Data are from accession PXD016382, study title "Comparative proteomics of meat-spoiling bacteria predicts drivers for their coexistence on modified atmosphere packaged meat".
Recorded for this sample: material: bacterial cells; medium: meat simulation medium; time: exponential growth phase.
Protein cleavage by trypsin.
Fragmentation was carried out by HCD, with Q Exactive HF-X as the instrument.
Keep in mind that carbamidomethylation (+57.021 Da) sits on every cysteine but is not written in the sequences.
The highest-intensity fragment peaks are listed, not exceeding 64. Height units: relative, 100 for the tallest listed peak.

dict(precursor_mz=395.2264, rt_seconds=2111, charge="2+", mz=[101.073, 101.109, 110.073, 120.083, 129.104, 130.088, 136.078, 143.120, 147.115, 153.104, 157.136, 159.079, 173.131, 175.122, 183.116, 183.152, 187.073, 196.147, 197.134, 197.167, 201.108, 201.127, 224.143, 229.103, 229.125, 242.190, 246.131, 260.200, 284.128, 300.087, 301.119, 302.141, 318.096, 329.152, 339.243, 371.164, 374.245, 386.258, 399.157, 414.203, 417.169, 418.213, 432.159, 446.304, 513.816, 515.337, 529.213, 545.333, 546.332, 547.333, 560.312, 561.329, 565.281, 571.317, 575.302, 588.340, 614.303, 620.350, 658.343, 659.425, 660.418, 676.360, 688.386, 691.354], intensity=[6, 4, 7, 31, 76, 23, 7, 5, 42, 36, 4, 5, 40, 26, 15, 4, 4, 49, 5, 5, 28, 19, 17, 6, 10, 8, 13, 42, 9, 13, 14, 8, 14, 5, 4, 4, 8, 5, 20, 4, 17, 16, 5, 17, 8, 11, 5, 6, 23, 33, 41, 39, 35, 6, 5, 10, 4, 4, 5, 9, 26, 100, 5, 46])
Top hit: IDDSVLK, probability 99%
Modifications: none | Molecular formula: C34H60N8O13 | Calculated monoisotopic mass: 788.4280 Da | Precursor error: +13.0 ppm | Intensity explained: 40% | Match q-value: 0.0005
Annotation:
ion	m/z
Imm-K	101.11
y1-H2O+	129.10
y1-NH3+	130.09
y1+	147.12
a2+	201.13
b2+	229.13
y2-H2O+	242.19
y2+	260.20
internal-DSV-H2O	284.13
internal-DDS-H2O	300.09
internal-DSV	302.14
internal-DDS	318.10
internal-DDSV	417.17
y4+	446.30
y5+	561.33
y6-H2O+	658.34
y6+	676.36